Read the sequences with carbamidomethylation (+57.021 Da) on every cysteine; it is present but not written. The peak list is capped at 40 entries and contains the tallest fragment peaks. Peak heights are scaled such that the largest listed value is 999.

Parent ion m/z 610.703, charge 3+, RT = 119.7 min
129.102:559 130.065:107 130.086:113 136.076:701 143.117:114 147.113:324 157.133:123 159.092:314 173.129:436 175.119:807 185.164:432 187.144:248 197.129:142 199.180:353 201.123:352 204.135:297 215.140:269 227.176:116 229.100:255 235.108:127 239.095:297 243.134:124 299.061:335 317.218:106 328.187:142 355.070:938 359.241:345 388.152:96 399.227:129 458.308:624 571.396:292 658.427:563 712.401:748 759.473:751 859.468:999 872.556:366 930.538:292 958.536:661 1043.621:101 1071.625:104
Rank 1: VLDRLDFVLTSLVALR (prob. 99%)
Mods: none; Formula: C84H144N22O23; Monoisotopic mass: 1829.0775 Da; Intensity explained: 61%; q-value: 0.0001; Species: Homo sapiens; Order taken from the database: V1-D3, R4-D6, A14-L15
Assigned peaks:
y1: 175.119
y3: 359.241
y4: 458.308
y5: 571.396
y6: 658.427
y7: 759.473
y8: 872.556
b3: 328.187
b6: 712.401
b7: 859.468
b8: 958.536
b9: 1071.625
a2: 185.164
a8: 930.538
a9: 1043.621
int(SL-CO): 173.129
int(LT-CO): 187.144
int(LT-H2O): 197.129
int(SL): 201.123
int(LT): 215.140

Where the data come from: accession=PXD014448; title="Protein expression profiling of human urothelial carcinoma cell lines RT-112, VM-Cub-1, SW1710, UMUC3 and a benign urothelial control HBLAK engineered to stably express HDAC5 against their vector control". The sample under study is from Homo sapiens. Recorded for this sample: strain: RT-112; material: cultured cells; genotype: HDAC5 overexpression (lentiviral); health: urothelial carcinoma; medium: DMEM GlutaMAX with 10% fetal calf serum. Digested with trypsin. These are HCD spectra acquired on Q Exactive.